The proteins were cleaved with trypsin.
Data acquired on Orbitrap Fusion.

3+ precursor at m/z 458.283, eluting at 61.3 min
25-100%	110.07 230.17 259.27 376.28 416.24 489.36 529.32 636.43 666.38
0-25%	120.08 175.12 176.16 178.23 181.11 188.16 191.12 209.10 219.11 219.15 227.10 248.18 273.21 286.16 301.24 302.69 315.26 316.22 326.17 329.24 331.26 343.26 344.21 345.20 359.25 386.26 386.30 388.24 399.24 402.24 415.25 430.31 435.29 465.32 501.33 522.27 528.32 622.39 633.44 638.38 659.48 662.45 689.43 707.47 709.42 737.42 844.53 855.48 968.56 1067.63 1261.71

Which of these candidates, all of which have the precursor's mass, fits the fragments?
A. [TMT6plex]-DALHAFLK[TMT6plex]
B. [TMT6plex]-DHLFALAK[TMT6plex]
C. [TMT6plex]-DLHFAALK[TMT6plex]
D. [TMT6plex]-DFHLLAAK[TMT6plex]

Option A. Matched b and y ions stand at 10 for A, 3 for B, 4 for C and 4 for D.

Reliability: 0.99
Peak identities:
| m/z | ion |
|---|---|
| 110.07 | imm H |
| 120.08 | imm F |
| 181.11 | int HA-CO |
| 191.12 | int AF-CO |
| 209.10 | int HA |
| 219.11 | int AF |
| 230.17 | tag ion |
| 345.20 | b1 |
| 359.25 | y1-NH3 |
| 376.28 | y1 |
| 388.24 | a2 |
| 416.24 | b2 |
| 489.36 | y2 |
| 501.33 | a3 |
| 529.32 | b3 |
| 636.43 | y3 |
| 638.38 | a4 |
| 666.38 | b4 |
| 707.47 | y4 |
| 709.42 | a5 |
| 737.42 | b5 |
| 844.53 | y5 |